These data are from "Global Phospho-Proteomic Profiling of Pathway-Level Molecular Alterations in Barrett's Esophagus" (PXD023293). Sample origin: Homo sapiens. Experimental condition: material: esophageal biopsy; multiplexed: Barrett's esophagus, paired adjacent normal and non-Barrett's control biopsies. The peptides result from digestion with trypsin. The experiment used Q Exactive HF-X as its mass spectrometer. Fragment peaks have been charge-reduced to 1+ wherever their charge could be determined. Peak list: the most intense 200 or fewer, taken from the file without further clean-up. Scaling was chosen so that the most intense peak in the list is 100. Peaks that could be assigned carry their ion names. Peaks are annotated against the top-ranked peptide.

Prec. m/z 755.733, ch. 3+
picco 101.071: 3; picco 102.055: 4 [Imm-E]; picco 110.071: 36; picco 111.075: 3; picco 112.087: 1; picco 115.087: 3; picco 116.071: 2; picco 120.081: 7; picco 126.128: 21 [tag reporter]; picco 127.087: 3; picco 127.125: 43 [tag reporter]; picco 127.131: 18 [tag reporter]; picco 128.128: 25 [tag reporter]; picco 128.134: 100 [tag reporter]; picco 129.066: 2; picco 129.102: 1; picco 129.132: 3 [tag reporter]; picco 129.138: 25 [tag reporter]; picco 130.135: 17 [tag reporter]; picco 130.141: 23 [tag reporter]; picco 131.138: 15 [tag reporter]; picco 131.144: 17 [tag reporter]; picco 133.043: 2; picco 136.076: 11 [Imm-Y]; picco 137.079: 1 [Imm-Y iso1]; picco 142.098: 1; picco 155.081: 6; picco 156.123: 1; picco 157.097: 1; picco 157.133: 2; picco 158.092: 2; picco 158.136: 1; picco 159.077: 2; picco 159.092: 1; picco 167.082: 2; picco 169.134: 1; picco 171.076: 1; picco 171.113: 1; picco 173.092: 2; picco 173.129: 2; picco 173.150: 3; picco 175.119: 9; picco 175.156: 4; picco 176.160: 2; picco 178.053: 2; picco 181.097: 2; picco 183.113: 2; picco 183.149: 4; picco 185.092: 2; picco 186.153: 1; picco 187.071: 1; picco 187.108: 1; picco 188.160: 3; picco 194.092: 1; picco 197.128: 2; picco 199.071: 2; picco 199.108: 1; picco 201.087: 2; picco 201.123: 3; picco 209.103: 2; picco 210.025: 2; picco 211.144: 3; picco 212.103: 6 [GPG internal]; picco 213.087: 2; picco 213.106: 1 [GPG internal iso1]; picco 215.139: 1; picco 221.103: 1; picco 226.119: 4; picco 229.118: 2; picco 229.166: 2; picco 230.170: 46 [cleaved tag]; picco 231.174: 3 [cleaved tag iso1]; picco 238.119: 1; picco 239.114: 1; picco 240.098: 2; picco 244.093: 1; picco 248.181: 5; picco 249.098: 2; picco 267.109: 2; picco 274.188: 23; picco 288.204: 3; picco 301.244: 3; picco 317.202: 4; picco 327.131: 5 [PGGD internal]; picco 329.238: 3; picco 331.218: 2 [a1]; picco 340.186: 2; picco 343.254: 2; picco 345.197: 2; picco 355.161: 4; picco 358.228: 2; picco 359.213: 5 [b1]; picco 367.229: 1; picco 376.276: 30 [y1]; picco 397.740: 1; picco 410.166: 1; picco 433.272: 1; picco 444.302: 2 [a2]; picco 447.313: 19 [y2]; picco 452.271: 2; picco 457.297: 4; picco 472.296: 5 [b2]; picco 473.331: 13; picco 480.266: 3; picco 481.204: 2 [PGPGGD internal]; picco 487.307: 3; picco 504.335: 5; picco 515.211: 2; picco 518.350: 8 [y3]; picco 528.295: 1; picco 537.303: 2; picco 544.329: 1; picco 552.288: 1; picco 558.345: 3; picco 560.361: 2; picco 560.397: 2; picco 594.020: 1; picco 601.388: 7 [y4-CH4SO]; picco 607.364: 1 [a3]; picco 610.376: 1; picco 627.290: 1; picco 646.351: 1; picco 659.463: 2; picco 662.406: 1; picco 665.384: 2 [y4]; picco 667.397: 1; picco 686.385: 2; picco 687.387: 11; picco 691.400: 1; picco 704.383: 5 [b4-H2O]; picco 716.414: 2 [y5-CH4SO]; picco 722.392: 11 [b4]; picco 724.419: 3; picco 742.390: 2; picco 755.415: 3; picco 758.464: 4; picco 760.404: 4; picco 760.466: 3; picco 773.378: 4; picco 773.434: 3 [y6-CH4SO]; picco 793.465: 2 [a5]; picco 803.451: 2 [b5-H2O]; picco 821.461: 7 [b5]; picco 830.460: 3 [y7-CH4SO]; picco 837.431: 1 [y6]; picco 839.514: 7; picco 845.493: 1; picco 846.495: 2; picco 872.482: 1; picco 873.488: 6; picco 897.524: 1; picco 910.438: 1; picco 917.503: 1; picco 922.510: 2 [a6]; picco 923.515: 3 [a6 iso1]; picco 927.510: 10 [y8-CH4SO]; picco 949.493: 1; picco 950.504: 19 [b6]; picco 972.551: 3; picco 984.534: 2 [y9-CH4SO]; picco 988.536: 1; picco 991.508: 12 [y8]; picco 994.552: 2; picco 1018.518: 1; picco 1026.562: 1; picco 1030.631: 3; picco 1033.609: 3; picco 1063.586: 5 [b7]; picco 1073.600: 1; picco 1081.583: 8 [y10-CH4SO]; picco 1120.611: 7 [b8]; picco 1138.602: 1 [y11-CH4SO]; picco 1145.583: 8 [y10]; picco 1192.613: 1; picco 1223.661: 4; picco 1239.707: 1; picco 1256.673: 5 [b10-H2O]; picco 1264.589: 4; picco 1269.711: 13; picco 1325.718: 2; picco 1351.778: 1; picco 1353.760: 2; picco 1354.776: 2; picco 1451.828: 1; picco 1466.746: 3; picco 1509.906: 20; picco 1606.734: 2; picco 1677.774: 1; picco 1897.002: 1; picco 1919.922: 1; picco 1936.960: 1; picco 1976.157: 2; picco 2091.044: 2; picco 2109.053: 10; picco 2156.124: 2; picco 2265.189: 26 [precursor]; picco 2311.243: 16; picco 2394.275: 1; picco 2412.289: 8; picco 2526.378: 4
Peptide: (+229.16)-ELYSVELGPGPGGDM(+15.99)AAK(+229.16)
How sure: moderate, 80%
Lower-ranked matches: (+229.16)-ELYSVELGPGP(+15.99)GGDMAAK(+229.16), very low, 15%
The fragments leave the site open.
Source protein: Potassium-transporting ATPase alpha chain 1 (ATP4A, P20648); Species: Homo sapiens; Observed mass: 2264.177 Da